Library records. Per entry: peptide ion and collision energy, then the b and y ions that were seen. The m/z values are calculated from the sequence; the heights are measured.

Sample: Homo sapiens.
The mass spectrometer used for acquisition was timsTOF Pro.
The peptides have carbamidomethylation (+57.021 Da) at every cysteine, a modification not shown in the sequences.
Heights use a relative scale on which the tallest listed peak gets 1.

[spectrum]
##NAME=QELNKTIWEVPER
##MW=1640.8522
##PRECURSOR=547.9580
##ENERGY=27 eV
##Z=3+
mz	int	ion
258.1085	0.23	b2
315.1663	0.37	y5^2
371.1925	0.28	b3
515.2719	0.35	y8^2
571.7957	0.57	b9^2
629.3253	0.73	y5
636.3408	1.00	y10^2
692.8828	0.62	y11^2
757.4041	0.13	y12^2

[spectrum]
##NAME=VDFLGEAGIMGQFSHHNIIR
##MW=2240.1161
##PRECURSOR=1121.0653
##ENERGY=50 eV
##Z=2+
mz	int	ion
288.2030	0.35	y2
362.1711	0.93	b3
401.2871	1.00	y3
515.3300	0.66	y4
532.2766	0.73	b5
652.3889	0.73	y5
661.3192	0.59	b6
732.3563	0.54	b7
789.3777	0.51	b8
789.4478	0.14	y6
876.4799	0.14	y7
902.4618	0.35	b9
1023.5483	0.47	y8
1151.6068	0.15	y9
1208.6283	0.36	y10
1339.6688	0.58	y11

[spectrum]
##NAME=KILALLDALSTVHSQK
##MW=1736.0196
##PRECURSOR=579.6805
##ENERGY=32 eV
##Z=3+
mz	int	ion
242.1863	0.26	b2
326.7415	0.44	b6^2
350.1928	0.41	y6^2
355.2704	0.30	b3
362.2034	0.41	y3
393.7089	0.50	y7^2
426.3075	0.07	b4
450.2509	0.34	y8^2
476.3155	0.38	b9^2
485.7694	0.35	y9^2
499.2623	0.86	y4
539.3915	0.94	b5
543.2829	0.31	y10^2
598.3307	0.42	y5
599.8250	0.33	y11^2
652.4756	0.41	b6
656.3670	0.28	y12^2
688.4190	0.40	b13^2
691.8856	0.55	y13^2
699.3784	0.55	y6
748.4276	0.32	y14^2
767.5026	0.59	b7
786.4105	1.00	y7
804.9696	0.16	y15^2
838.5397	0.34	b8
899.4945	0.22	y8
970.5316	0.25	y9
1085.5586	0.59	y10
1198.6426	0.08	y11
1311.7267	0.35	y12

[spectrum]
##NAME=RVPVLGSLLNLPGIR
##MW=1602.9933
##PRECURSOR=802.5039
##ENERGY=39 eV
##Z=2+
mz	int	ion
256.1768	0.66	b2
442.2773	1.00	y4
555.3613	0.13	y5
565.3820	0.40	b5
622.4035	0.39	b6
669.4042	0.43	y6
709.4355	0.29	b7
822.5196	0.35	b8
1039.6259	0.23	y10
1049.6466	0.46	b10
1152.7100	0.22	y11
1162.7307	0.31	b11
1251.7783	0.46	y12
1348.8311	0.23	y13
1429.8889	0.18	b14
1447.8995	0.10	y14

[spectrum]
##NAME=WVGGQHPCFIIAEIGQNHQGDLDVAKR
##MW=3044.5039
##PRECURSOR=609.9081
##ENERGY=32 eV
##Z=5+
mz	int	ion
303.2139	0.31	y2
374.2510	0.57	y3
400.1979	0.28	b4
473.3195	0.90	y4
528.2565	0.36	b5
535.2372	0.22	b9^2
569.8018	0.72	y10^2
588.3464	0.59	y5
626.8233	0.72	y11^2
665.3154	0.61	b6
683.8399	0.40	b12^2
690.8525	0.30	y12^2
701.4304	0.81	y6
719.3633	0.38	y13^2
762.3682	0.21	b7
775.9053	1.00	y14^2
816.4574	0.14	y7
840.4266	0.43	y15^2
873.4789	0.45	y8
875.9452	0.43	y16^2
932.4872	0.16	y17^2
1001.5374	0.47	y9
1182.5513	0.31	b10

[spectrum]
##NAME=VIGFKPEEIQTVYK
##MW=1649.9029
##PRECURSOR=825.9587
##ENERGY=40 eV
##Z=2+
mz	int	ion
213.1598	0.40	b2
270.1812	0.56	b3
310.1761	1.00	y2
409.2445	0.20	y3
417.2496	0.37	b4
510.2922	0.30	y4
545.3446	0.51	b5
638.3508	0.25	y5
642.3973	0.23	b6
751.4349	0.11	y6
771.4399	0.17	b7
880.4775	0.14	y7
900.4825	0.12	b8
1013.5666	0.11	b9
1106.5729	0.70	y9
1141.6252	0.12	b10
1234.6677	0.18	y10
1341.7413	0.06	b12